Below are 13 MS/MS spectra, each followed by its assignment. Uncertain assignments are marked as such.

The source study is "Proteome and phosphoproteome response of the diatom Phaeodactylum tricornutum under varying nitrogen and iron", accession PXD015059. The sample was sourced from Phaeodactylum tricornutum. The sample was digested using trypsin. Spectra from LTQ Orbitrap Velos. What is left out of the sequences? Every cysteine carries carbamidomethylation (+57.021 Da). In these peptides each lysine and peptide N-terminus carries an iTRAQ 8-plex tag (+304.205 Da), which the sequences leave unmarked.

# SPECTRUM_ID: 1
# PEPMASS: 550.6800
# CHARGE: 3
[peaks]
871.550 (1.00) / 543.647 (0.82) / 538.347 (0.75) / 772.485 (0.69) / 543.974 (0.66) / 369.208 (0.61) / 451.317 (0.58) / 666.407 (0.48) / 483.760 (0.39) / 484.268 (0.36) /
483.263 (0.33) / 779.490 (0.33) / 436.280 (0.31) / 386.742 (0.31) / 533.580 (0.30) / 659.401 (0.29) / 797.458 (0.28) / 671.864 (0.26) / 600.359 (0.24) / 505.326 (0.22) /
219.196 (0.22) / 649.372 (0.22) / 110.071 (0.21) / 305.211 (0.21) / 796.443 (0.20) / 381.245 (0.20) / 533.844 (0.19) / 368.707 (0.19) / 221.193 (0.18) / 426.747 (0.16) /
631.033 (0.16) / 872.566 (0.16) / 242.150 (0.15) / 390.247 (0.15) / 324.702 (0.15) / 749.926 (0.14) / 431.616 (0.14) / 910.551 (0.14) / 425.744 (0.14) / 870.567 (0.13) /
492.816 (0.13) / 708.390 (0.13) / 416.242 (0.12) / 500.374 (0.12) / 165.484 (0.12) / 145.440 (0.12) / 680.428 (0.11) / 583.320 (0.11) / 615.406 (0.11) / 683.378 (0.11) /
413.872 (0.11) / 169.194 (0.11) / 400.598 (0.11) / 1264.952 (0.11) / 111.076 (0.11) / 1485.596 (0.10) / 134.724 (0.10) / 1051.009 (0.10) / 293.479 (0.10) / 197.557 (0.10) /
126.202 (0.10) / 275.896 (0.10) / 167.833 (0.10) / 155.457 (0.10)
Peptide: SIPGLVIQSK (99%)
What each peak is: 305.211 -> cleaved tag | 324.702 -> y3-18^2 | 381.245 -> y4-18^2 | 390.247 -> y4^2 | 451.317 -> y1 | 505.326 -> b2 | 538.347 -> y2 | 659.401 -> b4 | 666.407 -> y3 | 772.485 -> b5 | 779.490 -> y4 | 871.550 -> b6

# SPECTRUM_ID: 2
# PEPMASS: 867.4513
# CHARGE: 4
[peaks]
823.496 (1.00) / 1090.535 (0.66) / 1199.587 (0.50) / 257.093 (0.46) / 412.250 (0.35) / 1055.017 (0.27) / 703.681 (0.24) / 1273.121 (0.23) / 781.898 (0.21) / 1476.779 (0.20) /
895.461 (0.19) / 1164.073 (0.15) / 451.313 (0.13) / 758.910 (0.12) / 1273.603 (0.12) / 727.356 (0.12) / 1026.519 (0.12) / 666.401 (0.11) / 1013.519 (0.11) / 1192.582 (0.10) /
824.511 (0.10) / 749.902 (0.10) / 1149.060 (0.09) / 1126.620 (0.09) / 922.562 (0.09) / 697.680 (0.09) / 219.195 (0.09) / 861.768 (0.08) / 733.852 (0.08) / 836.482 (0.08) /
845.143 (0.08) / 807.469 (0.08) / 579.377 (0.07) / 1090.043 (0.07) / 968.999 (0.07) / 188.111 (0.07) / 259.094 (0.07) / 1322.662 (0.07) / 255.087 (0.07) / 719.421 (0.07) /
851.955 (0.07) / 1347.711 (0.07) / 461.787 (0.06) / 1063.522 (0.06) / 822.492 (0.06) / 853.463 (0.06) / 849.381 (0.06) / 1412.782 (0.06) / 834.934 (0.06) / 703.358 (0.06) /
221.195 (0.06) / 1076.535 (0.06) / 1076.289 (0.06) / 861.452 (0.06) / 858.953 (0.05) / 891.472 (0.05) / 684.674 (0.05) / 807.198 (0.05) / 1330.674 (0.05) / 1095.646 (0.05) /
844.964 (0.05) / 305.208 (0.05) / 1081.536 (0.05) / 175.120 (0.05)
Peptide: KSSFSNEQTGDFDGAFAFVPFQK (99%)
What each peak is: 412.250 -> y4^2 | 451.313 -> y1 | 461.787 -> y5^2 | 579.377 -> y2 | 749.902 -> b8-18^2 | 758.910 -> b8^2 | 823.496 -> y4 | 895.461 -> b11^2 | 922.562 -> y5 | 968.999 -> b12^2 | 1026.519 -> b13^2 | 1055.017 -> b14^2 | 1081.536 -> b15-18^2 | 1090.535 -> b15^2 | 1164.073 -> b16^2 | 1199.587 -> b17^2 | 1273.121 -> b18^2 | 1322.662 -> b19^2

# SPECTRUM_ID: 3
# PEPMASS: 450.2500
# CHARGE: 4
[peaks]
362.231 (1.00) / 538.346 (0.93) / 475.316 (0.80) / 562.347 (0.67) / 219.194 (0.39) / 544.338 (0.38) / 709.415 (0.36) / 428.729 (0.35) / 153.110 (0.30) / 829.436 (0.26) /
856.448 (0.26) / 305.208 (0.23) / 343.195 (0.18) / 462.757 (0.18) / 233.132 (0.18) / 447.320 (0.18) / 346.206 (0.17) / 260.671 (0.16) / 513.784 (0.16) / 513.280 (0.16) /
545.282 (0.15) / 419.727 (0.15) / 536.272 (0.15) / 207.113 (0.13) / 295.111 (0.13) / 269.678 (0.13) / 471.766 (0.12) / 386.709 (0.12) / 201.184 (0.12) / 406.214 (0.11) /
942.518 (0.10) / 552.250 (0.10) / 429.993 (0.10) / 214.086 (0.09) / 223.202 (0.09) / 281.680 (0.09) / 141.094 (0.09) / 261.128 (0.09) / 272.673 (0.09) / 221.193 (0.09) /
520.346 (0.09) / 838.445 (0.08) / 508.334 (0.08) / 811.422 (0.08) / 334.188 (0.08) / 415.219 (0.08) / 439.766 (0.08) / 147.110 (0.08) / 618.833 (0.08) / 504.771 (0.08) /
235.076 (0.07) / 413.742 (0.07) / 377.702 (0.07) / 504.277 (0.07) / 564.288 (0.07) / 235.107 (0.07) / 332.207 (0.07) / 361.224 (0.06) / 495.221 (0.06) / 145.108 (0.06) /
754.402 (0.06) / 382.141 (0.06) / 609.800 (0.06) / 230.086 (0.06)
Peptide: GLSFM[Oxidation]LGSM[Oxidation]SK (99%)
What each peak is: 207.113 -> internal-SF-28 | 235.107 -> internal-SF | 260.671 -> y2-18^2 | 269.678 -> y2^2 | 295.111 -> internal-FM[Oxidation] | 334.188 -> y3-18^2 | 343.195 -> y3^2 | 362.231 -> b1 | 377.702 -> y4-18^2 | 382.141 -> internal-SFM[Oxidation] | 386.709 -> y4^2 | 406.214 -> y5-18^2 | 415.219 -> y5^2 | 439.766 -> y6-64^2 | 447.320 -> a2 | 462.757 -> y6-18^2 | 471.766 -> y6^2 | 475.316 -> b2 | 495.221 -> internal-LSFM[Oxidation] | 513.280 -> y7-64^2 | 513.784 -> y7-64^2 M+1 | 536.272 -> y7-18^2 | 538.346 -> y2 | 544.338 -> b3-18 | 545.282 -> y7^2 | 562.347 -> b3 | 609.800 -> y8-18^2 | 709.415 -> b4 | 754.402 -> y4-18 | 811.422 -> y5-18 | 829.436 -> y5 | 838.445 -> b5-18 | 856.448 -> b5 | 942.518 -> y6

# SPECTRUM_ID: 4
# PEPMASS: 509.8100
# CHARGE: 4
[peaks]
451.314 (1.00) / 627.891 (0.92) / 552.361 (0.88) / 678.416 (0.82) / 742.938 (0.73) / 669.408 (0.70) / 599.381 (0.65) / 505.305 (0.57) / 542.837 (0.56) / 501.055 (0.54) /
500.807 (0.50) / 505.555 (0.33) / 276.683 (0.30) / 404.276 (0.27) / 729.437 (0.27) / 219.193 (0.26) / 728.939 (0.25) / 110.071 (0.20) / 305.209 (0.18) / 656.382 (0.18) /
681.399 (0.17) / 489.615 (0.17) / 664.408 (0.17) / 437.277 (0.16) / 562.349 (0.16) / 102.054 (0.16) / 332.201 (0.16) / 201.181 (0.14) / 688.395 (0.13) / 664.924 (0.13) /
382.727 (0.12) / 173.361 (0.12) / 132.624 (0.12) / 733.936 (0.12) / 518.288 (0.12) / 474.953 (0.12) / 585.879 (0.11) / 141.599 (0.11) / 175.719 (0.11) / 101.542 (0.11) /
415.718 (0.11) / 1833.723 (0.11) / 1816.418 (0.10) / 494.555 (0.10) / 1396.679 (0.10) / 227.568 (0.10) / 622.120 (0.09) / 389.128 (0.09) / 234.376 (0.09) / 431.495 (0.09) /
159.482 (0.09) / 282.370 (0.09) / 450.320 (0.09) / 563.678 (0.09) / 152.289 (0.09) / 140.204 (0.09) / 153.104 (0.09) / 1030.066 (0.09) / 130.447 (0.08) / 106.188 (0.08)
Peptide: VGTVGRPLIGTETK (99%)
What each peak is: 102.054 -> immonium E | 276.683 -> y2^2 | 305.209 -> cleaved tag | 332.201 -> y3-18^2 | 382.727 -> y4-18^2 | 404.276 -> b1 | 451.314 -> y1 | 505.305 -> precursor-18^4 | 505.555 -> precursor-17^4 | 542.837 -> b8^2 | 552.361 -> y2 | 562.349 -> b3 | 599.381 -> b9^2 | 627.891 -> b10^2 | 669.408 -> b11-18^2 | 678.416 -> b11^2 | 681.399 -> y3 | 688.395 -> y10^2 | 728.939 -> y11-18^2 | 729.437 -> y11-17^2 | 733.936 -> b12-18^2 | 742.938 -> b12^2

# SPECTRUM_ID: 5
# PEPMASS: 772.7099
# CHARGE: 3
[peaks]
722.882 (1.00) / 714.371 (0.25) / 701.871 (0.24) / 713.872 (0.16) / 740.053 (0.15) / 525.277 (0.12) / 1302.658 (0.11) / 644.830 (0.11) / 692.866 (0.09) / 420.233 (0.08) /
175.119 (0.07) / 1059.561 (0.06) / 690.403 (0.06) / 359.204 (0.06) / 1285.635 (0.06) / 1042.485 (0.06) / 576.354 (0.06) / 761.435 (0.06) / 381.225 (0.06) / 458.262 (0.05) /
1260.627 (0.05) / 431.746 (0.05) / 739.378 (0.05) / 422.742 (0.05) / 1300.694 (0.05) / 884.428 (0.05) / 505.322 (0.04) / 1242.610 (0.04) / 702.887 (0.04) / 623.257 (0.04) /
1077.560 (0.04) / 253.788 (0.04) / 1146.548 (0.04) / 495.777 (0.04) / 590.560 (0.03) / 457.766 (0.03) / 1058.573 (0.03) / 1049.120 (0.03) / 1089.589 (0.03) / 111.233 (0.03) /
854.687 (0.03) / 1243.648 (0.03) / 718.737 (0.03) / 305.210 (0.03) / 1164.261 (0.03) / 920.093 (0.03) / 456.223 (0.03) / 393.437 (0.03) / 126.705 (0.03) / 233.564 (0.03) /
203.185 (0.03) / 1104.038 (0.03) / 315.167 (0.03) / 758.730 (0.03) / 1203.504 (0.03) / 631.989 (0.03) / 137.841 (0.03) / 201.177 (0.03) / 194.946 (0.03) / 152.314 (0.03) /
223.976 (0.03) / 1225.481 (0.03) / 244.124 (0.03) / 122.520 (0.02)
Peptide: SIANATAGSVSASNSAPS[Phospho]PSR (85%) or something unlisted (15%)
What each peak is: 175.119 -> y1 | 305.210 -> cleaved tag | 359.204 -> y3 | 505.322 -> b2 | 525.277 -> y5-98 | 623.257 -> y5 | 690.403 -> b4 | 740.053 -> precursor-98^3 | 761.435 -> b5 | 884.428 -> y9-98 | 1042.485 -> y11-98 | 1059.561 -> b9-18 | 1285.635 -> y14-98

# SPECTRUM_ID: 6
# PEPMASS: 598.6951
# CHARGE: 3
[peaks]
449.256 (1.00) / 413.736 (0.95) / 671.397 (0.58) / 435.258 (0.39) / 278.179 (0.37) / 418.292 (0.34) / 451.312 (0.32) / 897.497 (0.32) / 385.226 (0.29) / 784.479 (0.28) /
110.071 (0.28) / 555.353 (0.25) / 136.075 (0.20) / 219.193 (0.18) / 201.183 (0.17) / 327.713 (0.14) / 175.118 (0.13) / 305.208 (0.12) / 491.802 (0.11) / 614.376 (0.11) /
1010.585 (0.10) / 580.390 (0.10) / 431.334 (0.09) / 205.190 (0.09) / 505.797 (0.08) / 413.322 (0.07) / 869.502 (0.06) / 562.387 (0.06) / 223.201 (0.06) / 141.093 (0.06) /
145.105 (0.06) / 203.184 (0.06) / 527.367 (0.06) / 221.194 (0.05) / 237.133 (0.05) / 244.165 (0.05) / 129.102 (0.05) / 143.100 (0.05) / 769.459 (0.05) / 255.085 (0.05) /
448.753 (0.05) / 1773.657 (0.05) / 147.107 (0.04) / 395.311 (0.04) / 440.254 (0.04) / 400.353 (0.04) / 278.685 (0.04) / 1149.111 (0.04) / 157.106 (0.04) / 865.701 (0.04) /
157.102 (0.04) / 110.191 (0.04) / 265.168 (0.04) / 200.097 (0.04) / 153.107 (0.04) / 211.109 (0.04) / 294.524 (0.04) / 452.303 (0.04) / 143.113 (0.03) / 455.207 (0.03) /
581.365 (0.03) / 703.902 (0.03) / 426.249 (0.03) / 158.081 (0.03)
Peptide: LHVDGAILGYK (99%)
What each peak is: 110.071 -> immonium H | 136.075 -> immonium Y | 237.133 -> internal-HV | 278.179 -> b2^2 | 305.208 -> cleaved tag | 327.713 -> b3^2 | 385.226 -> b4^2 | 413.736 -> b5^2 | 418.292 -> b1 | 440.254 -> b6-18^2 | 449.256 -> b6^2 | 451.312 -> y1 | 505.797 -> b7^2 | 555.353 -> b2 | 614.376 -> y2 | 671.397 -> y3 | 784.479 -> y4 | 869.502 -> a6 | 897.497 -> b6 | 1010.585 -> b7

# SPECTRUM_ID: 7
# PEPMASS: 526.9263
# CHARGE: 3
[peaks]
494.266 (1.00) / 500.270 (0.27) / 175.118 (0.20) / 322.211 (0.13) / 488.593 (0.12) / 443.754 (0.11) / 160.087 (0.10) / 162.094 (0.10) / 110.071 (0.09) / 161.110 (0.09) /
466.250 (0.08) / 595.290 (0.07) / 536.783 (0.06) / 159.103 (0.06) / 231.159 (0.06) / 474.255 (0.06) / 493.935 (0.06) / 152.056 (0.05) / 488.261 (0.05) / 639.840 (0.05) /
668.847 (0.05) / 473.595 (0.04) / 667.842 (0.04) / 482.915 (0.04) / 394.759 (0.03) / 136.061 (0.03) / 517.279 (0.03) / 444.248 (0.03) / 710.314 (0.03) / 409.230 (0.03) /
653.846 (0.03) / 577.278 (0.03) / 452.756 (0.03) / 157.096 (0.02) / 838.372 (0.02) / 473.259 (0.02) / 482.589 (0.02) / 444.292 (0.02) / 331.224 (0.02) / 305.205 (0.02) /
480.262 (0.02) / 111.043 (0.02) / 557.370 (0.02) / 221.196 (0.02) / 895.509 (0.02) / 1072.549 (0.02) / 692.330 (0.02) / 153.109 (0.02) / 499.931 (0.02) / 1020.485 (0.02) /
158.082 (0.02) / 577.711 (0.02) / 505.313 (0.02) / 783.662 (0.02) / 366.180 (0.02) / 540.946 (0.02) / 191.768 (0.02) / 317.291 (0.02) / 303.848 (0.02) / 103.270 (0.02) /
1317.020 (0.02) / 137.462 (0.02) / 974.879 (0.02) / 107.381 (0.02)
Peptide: RLS[Phospho]QDEGPHR (99%)
What each peak is: 110.071 -> immonium H | 175.118 -> y1 | 231.159 -> b1^2 | 322.211 -> b3-98^2 | 409.230 -> y3 | 443.754 -> b5-98^2 | 466.250 -> y4 | 494.266 -> precursor-98^3 | 536.783 -> b7-98^2 | 557.370 -> b2-17 | 577.278 -> y5-18 | 595.290 -> y5 | 653.846 -> b9-98^2 | 710.314 -> y6 | 838.372 -> y7 | 1020.485 -> y9-98 | 1072.549 -> b7-98

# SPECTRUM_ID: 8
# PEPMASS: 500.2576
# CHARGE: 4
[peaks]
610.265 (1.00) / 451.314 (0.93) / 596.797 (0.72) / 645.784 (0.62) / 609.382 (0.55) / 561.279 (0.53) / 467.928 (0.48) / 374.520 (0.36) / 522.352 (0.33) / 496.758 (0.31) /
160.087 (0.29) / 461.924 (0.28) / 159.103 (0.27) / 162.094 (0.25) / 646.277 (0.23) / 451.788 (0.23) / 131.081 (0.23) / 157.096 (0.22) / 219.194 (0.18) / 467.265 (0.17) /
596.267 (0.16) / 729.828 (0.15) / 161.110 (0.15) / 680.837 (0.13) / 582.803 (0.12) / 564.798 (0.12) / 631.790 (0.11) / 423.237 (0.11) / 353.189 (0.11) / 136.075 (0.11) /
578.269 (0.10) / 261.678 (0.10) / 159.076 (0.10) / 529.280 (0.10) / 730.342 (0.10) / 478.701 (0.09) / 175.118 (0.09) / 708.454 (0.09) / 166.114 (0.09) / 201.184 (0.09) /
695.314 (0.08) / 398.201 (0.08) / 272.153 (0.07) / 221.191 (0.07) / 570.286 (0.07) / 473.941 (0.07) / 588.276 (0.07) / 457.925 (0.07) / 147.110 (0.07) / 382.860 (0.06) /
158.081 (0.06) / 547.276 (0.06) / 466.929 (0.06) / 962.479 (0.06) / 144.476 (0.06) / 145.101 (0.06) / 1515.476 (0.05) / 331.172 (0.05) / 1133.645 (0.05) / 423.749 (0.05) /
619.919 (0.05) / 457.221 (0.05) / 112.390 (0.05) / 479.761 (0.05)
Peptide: VRSES[Phospho]M[Oxidation]EAVSAK (70%) or VRS[Phospho]ESM[Oxidation]EAVSAK (25%)
What each peak is (top candidate): 131.081 -> internal-SA-28 | 159.076 -> internal-SA | 261.678 -> y2^2 | 423.237 -> b5-98^2 | 451.314 -> y1 | 496.758 -> b6-98^2 | 522.352 -> y2 | 561.279 -> b7-98^2 | 596.797 -> b8-98^2 | 609.382 -> y3 | 610.265 -> b7^2 | 645.784 -> b8^2 | 695.314 -> b9^2 | 708.454 -> y4 | 729.828 -> b10-18^2

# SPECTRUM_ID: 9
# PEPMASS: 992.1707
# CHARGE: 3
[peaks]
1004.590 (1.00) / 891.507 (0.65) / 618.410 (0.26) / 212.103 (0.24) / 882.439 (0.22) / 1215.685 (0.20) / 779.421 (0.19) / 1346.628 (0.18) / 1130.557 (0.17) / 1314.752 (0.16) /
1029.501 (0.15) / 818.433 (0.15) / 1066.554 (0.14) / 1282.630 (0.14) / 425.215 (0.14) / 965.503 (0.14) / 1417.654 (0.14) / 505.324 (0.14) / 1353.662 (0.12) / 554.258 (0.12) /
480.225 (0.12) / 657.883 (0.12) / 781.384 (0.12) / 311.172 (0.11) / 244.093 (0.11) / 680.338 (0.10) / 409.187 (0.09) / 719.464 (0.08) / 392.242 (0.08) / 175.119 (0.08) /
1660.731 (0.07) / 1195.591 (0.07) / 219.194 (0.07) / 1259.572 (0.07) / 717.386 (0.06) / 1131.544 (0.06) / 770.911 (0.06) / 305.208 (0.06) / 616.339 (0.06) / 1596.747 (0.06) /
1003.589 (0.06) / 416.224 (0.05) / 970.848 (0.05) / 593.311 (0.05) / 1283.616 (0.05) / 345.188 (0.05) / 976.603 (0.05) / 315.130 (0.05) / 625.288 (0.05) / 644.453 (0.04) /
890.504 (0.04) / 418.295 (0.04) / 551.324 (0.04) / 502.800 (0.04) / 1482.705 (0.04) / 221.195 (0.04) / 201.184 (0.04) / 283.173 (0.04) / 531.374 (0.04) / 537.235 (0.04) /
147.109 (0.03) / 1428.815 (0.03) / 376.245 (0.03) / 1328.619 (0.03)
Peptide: SIITGDLPNVNEASETFTTSLASM[Oxidation]R (99%)
What each peak is: 175.119 -> y1 | 212.103 -> internal-PN | 244.093 -> internal-NE | 311.172 -> internal-PNV | 315.130 -> internal-NEA | 345.188 -> y3-64 | 392.242 -> b1 | 409.187 -> y3 | 416.224 -> y4-64 | 425.215 -> internal-PNVN | 480.225 -> y4 | 505.324 -> b2 | 554.258 -> internal-PNVNE | 593.311 -> y5 | 616.339 -> y6-64 | 618.410 -> b3 | 625.288 -> internal-PNVNEA | 680.338 -> y6 | 717.386 -> y7-64 | 719.464 -> b4 | 781.384 -> y7 | 818.433 -> y8-64 | 882.439 -> y8 | 891.507 -> b6 | 965.503 -> y9-64 | 1004.590 -> b7 | 1029.501 -> y9 | 1066.554 -> y10-64 | 1130.557 -> y10 | 1195.591 -> y11-64 | 1215.685 -> b9 | 1259.572 -> y11 | 1282.630 -> y12-64 | 1283.616 -> y24-17^2 | 1314.752 -> b10 | 1328.619 -> y12-18 | 1346.628 -> y12 | 1353.662 -> y13-64 | 1417.654 -> y13 | 1428.815 -> b11 | 1482.705 -> y14-64 | 1596.747 -> y15-64 | 1660.731 -> y15

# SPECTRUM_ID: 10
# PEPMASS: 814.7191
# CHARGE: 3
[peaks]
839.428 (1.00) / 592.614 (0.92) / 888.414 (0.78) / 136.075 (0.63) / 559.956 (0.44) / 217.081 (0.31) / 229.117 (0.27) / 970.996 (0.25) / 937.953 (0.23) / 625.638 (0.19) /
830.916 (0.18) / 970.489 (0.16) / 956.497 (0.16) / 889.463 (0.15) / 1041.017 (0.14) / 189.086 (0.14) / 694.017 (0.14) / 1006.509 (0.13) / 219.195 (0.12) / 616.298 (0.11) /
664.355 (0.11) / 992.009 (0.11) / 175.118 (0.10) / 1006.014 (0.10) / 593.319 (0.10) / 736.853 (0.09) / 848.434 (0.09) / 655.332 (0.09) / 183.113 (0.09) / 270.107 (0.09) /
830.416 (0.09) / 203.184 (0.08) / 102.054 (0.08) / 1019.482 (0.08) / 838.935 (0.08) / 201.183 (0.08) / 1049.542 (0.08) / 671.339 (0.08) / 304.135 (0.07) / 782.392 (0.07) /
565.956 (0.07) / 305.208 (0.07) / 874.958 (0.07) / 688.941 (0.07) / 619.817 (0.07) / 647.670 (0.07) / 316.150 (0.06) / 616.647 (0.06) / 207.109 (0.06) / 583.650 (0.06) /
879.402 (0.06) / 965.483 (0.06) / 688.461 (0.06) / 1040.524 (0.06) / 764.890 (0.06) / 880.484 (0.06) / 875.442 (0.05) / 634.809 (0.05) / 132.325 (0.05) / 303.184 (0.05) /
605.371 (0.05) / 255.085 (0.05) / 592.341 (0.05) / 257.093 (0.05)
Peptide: SGRPNS[Phospho]RVAYSTDVYASEV (90%)
What each peak is: 102.054 -> immonium E | 136.075 -> immonium Y | 189.086 -> internal-ST | 217.081 -> internal-TD | 229.117 -> y2-18 | 303.184 -> b3^2 | 316.150 -> y3-18 | 605.371 -> b3 | 619.817 -> b8^2 | 655.332 -> b9^2 | 736.853 -> b10^2 | 830.916 -> b12^2 | 839.428 -> b13-98^2 | 879.402 -> b13-18^2 | 888.414 -> b13^2 | 937.953 -> b14^2 | 970.489 -> b15-98^2 | 970.996 -> b15-98^2 M+1 | 1006.014 -> b16-98^2 | 1006.509 -> b16-98^2 M+1 | 1019.482 -> b15^2 | 1049.542 -> b17-98^2

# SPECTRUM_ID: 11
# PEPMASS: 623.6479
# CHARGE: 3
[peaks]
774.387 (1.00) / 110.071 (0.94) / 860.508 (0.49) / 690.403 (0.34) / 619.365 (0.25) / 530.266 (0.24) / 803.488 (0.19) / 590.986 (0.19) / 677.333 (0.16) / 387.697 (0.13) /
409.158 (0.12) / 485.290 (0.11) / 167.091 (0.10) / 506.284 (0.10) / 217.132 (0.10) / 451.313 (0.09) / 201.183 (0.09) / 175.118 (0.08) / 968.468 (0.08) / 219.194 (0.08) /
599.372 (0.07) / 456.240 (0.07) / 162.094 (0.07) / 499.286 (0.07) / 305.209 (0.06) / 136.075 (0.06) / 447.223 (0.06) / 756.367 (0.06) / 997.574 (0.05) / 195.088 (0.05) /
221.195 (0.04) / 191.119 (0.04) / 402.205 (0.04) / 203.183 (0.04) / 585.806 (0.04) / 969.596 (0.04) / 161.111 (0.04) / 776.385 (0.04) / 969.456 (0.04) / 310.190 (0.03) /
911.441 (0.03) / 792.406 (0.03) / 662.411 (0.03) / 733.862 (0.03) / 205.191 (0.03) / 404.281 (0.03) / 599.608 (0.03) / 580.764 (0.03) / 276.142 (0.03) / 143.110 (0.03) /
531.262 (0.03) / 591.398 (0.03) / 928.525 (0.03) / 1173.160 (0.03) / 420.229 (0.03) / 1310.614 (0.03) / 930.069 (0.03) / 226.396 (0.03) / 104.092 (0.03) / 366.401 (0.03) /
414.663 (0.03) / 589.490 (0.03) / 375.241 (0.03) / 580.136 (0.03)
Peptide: GGSLALGHPFGATGS[Phospho]R (70%) or GGSLALGHPFGAT[Phospho]GSR (30%)
What each peak is (top candidate): 110.071 -> immonium H | 167.091 -> internal-GH-28 | 175.118 -> y1 | 195.088 -> internal-GH | 305.209 -> cleaved tag | 387.697 -> y8-98^2 | 402.205 -> y4-98 | 499.286 -> b8^2 | 506.284 -> b3 | 530.266 -> y6-98 | 590.986 -> precursor-98^3 | 619.365 -> b4 | 662.411 -> a5 | 677.333 -> y7-98 | 690.403 -> b5 | 774.387 -> y8-98 | 803.488 -> b6 | 860.508 -> b7 | 911.441 -> y9-98 | 968.468 -> y10-98 | 997.574 -> b8

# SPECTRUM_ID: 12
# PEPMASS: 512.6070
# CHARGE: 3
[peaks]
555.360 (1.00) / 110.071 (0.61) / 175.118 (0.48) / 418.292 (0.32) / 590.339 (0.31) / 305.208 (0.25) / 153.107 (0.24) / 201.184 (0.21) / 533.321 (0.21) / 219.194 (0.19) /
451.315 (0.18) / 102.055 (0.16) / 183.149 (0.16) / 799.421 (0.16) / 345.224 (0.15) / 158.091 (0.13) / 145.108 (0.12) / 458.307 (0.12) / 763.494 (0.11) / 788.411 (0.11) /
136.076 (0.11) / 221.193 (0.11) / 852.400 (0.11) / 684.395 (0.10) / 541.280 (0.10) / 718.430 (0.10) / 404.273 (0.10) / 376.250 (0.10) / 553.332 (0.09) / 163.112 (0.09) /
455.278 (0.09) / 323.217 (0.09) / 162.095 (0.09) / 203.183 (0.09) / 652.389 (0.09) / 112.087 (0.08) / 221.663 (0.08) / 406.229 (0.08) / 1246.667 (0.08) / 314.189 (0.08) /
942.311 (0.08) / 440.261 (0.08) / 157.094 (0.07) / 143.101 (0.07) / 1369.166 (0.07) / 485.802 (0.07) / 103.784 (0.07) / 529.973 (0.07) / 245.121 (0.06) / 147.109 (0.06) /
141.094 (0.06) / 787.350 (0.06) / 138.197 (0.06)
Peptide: IDGM[Oxidation]DEPLGLR (99%)
What each peak is: 102.055 -> immonium E | 112.087 -> immonium R-17 | 158.091 -> y1-17 | 175.118 -> y1 | 305.208 -> cleaved tag | 345.224 -> y3 | 418.292 -> b1 | 458.307 -> y4 | 533.321 -> b2 | 555.360 -> y5 | 590.339 -> b3 | 684.395 -> y6 | 799.421 -> y7 | 852.400 -> b5

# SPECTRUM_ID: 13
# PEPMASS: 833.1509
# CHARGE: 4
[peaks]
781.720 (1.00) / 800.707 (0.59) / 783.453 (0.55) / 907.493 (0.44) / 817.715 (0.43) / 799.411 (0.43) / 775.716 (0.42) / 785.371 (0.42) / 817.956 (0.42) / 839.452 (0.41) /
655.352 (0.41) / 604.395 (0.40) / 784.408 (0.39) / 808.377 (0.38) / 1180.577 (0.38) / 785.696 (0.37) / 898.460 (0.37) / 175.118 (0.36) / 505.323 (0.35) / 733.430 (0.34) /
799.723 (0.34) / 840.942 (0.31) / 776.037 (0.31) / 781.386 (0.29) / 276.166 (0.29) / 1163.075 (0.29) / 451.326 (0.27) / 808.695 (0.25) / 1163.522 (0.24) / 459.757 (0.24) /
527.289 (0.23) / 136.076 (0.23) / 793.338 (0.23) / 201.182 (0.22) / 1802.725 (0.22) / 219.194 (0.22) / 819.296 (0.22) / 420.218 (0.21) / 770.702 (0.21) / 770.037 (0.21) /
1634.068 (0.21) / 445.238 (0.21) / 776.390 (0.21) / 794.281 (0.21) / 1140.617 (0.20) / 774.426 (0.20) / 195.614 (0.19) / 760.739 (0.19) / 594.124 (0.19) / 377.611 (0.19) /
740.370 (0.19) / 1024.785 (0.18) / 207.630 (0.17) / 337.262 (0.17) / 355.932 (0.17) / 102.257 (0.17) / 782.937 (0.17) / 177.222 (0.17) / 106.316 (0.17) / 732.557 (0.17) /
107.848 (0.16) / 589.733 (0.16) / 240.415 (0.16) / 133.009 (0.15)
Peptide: SLVESSPY[Phospho]DTADEELPM[Oxidation]KEIDTR (80%) or something unlisted (20%)
What each peak is: 136.076 -> immonium Y | 175.118 -> y1 | 276.166 -> y2 | 505.323 -> b2 | 604.395 -> b3 | 655.352 -> y8^2 | 733.430 -> b4 | 808.377 -> y17^3 | 840.942 -> y11^2 | 898.460 -> y12^2 | 907.493 -> b6 | 1163.522 -> y16^2